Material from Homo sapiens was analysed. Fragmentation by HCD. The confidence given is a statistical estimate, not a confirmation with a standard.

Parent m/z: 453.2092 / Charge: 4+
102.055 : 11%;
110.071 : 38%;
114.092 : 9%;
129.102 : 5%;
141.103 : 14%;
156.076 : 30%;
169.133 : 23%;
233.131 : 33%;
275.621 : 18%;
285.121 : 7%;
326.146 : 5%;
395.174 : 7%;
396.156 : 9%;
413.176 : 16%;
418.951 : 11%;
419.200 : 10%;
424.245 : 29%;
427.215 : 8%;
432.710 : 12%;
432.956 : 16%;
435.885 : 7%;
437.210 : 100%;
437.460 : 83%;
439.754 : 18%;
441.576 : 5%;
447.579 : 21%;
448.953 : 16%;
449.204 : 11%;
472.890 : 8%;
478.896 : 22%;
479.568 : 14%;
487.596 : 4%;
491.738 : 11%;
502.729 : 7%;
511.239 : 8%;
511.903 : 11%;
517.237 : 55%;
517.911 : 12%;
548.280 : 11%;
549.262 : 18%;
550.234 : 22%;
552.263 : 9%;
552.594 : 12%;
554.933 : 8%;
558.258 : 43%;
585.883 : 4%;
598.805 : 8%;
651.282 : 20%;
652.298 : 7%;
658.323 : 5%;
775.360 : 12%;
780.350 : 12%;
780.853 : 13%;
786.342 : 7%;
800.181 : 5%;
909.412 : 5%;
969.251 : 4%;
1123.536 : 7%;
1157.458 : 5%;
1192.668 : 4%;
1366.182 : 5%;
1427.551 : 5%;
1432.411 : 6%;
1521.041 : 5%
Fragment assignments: 102.055 = E immonium, 110.071 = H immonium, 156.076 = y1, 233.131 = a2, 275.621 = y4(2+), 285.121 = y2, 326.146 = y5(2+), 395.174 = b6(2+), 396.156 = y3-17, 413.176 = y3, 435.885 = y10(3+), 437.210 = prec-64(4+), 437.460 = prec-64(4+) 13C, 448.953 = prec-17(4+), 449.204 = prec-17(4+) 13C, 478.896 = y11(3+), 502.729 = y8-17(2+), 511.239 = y8(2+), 517.237 = y12(3+), 550.234 = y4, 552.263 = b13(3+), 552.594 = b13(3+) 13C, 554.933 = y13(3+), 651.282 = y5, 775.360 = y12(2+)
Putative peptide: M(ox)IDERQQELTHQEH
Match confidence: 99%
Modified residues: oxidation on M1
Chemical formula: C73H116N24O28S
Calculated mass: 1808.8112 Da
Error: -1.9 ppm
Cleavages seen: 10 of 13
Protein: Vinculin (VCL, P18206)
Residues: 174-187
Taxon: Homo sapiens
Measured neutral mass: 1808.808 Da
Order taken from the database: R5-Q6, Q7-L9